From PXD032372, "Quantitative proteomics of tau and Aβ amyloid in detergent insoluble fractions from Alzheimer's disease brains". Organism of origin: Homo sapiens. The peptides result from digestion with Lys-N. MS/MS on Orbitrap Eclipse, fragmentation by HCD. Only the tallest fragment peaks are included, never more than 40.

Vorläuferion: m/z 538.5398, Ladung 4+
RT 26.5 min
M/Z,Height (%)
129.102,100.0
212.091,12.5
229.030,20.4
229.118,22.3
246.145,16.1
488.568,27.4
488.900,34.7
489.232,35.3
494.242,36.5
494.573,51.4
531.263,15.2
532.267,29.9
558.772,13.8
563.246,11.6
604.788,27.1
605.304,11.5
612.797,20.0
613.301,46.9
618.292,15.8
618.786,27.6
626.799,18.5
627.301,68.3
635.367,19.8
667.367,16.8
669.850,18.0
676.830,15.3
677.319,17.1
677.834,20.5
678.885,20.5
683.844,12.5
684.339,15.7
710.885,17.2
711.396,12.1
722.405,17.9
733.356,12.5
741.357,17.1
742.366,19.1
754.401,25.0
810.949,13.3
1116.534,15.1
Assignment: KC[Carbamidomethyl]IELSSGSVKLM[Oxidation]RERNK - tentative
Measured neutral mass: 2150.130 Da
Fragment annotation: y1-H2O (129.102), b4 (531.263), y11-CH4SO++ (635.367), y11++ (667.367), y12-CH4SO++ (678.885), y12++ (710.885), y13-CH4SO++ (722.405), y13++ (754.401), y14++ (810.949)